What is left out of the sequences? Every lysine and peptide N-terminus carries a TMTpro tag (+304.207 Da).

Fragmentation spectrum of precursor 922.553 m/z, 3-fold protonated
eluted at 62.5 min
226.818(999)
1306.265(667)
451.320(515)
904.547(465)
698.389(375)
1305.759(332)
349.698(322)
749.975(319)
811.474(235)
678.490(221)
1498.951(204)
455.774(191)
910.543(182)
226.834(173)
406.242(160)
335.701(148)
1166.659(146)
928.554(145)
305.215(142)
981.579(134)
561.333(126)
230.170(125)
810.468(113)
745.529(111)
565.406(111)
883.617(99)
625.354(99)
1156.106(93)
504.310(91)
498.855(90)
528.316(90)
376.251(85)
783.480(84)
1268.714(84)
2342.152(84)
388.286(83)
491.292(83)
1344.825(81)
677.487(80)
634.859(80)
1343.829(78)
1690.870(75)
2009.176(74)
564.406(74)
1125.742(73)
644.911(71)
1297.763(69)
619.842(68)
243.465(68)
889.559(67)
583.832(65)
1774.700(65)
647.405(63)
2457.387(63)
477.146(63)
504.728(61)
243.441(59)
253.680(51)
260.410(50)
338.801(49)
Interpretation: AQGHIVAGQTPLYEIKK
Confidence: 99%
Modified residues: only the fixed ones
Chemical formula: C108[13C]21H212N26[15N]6O33
Monoisotopic mass: 2764.6421 Da
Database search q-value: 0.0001
Neutral mass: 2764.637 Da
Explained peaks:
226.818(999) ?
1306.265(667) ?
451.320(515) y1
904.547(465) ?
698.389(375) b4
1305.759(332) ?
349.698(322) b4++
749.975(319) y7++
811.474(235) b5
678.490(221) ?
1498.951(204) y7
455.774(191) b6++
910.543(182) b6
226.834(173) ?
406.242(160) b5++
335.701(148) ?
1166.659(146) b9
928.554(145) y11++
305.215(142) tag ion
981.579(134) b7
561.333(126) b3
230.170(125) ?
810.468(113) ?
745.529(111) ?
565.406(111) ?
883.617(99) y2
625.354(99) b10-H2O++
1156.106(93) ?
504.310(91) b2
498.855(90) y3++
528.316(90) ?
376.251(85) b1
783.480(84) a5
1268.714(84) ?
2342.152(84) ?
388.286(83) ?
491.292(83) b7++
1344.825(81) ?
677.487(80) ?
634.859(80) ?
1343.829(78) ?
1690.870(75) ?
2009.176(74) ?
564.406(74) ?
1125.742(73) y4
644.911(71) y5++
1297.763(69) ?
619.842(68) ?
243.465(68) ?
889.559(67) ?
583.832(65) b9++
1774.700(65) ?
647.405(63) ?
2457.387(63) ?
477.146(63) ?
504.728(61) ?
243.441(59) ?
253.680(51) ?
260.410(50) ?
338.801(49) ?

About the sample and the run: For digestion, trypsin was used. Recorded on Orbitrap Fusion Lumos.